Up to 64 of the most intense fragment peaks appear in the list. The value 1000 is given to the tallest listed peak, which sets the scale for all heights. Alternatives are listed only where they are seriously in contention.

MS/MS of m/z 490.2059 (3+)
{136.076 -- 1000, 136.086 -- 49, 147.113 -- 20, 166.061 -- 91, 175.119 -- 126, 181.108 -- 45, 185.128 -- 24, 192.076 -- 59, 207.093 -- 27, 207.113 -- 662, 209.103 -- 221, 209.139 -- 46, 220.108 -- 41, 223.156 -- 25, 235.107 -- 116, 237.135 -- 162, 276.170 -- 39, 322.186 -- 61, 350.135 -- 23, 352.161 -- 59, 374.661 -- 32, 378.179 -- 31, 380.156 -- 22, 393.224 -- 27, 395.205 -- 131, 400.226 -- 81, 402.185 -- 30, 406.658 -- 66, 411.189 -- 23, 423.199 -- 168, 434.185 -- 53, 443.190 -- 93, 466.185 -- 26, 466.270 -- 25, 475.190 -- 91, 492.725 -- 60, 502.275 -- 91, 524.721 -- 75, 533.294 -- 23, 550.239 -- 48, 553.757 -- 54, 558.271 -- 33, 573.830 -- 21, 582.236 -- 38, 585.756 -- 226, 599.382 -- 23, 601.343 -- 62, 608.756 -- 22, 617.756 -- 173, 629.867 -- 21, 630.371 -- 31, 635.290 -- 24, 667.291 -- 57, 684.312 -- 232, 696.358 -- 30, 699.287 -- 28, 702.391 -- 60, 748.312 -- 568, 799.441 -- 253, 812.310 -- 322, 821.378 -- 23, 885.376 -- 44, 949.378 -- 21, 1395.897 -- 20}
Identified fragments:
y1 175.119
y6 812.310
y6++ 406.658
y7 949.378
y7++ 475.190
y9++ 582.236
y10++ 617.756
y11++ 699.287
b2 235.107
b9++ 524.721
y6-CH4SO 748.312
y6-CH4SO++ 374.661
y7-CH4SO 885.376
y7-CH4SO++ 443.190
y7-H2O++ 466.185
y9-CH4SO++ 550.239
y10-CH4SO++ 585.756
y10-H2O++ 608.756
y11-CH4SO++ 667.291
a2 207.113
int(VH-CO) 209.139
int(VH) 237.135
int(YAD) 350.135
int(DVH) 352.161
int(ADVH) 423.199
imm. Y 136.076
Ranked matches:
* AYADVHPM(ox)M(ox)MDR [0.45]
* AYADVHPMM(ox)M(ox)DR [0.30]
* AYADVHPM(ox)MM(ox)DR [0.25]
The doubt is over which residue is modified.
Protein's organism: Mus musculus; Measured neutral mass: 1467.596 Da

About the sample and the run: Sample organism: Mus musculus. For digestion, trypsin was used. Measured on Q Exactive (HCD).